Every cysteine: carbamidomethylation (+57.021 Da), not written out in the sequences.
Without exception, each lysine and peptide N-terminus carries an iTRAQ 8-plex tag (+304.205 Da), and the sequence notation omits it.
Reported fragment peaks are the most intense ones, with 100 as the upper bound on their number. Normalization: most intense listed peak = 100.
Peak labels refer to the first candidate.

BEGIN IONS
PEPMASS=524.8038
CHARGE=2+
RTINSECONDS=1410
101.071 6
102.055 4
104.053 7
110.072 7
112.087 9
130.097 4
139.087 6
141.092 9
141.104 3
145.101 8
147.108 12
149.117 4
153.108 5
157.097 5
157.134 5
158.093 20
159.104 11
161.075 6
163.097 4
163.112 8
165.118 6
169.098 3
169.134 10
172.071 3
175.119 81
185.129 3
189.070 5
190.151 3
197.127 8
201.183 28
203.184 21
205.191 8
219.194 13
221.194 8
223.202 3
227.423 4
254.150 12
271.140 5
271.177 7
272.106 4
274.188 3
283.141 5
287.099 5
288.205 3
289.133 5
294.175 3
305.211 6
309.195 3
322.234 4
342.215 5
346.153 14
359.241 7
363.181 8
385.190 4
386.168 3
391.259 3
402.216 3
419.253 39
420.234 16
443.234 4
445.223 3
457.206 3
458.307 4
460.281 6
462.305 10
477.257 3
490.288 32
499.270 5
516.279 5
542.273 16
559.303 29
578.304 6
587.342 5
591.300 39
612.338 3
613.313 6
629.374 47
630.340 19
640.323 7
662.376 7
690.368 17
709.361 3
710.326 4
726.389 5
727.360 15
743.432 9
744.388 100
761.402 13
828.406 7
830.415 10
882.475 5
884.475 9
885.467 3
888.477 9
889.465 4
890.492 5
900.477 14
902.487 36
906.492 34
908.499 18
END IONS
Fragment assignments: 175.12: y1 +R | 288.21: y2 +I | 359.24: y3 +A | 458.31: y4 +V | 629.37: y6 +GN | 420.23: b1 +D | 477.26: b2 +G | 591.30: b3 +N | 690.37: b4 +V | 761.40: b5 +A | 158.09: y1-NH3 | 271.18: y2-NH3 | 342.22: y3-NH3 | 612.34: y6-NH3 | 744.39: b5-NH3 | 662.38: a4 | 271.14: internal-GNV | 112.09: immonium R-NH3 | 305.21: tag ion
ID: DGNVAIR (0.98)
Mods: only the fixed ones
Formula: C37[13C]7H77N14[15N]O14
Precursor error: -4.7 ppm
Explained intensity: 36%
Cleavages seen: 6 of 6
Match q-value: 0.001
Order not shown by the fragments: none

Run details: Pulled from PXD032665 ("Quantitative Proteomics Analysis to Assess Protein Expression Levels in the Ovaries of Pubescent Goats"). The sample was sourced from Capra hircus. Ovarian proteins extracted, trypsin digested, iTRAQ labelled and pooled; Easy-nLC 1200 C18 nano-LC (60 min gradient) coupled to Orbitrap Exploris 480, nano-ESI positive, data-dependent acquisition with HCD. Conditions of this sample: strain: Anhui white goat; material: ovary; itraq mix: prepubertal and pubertal ovaries. enzyme=trypsin.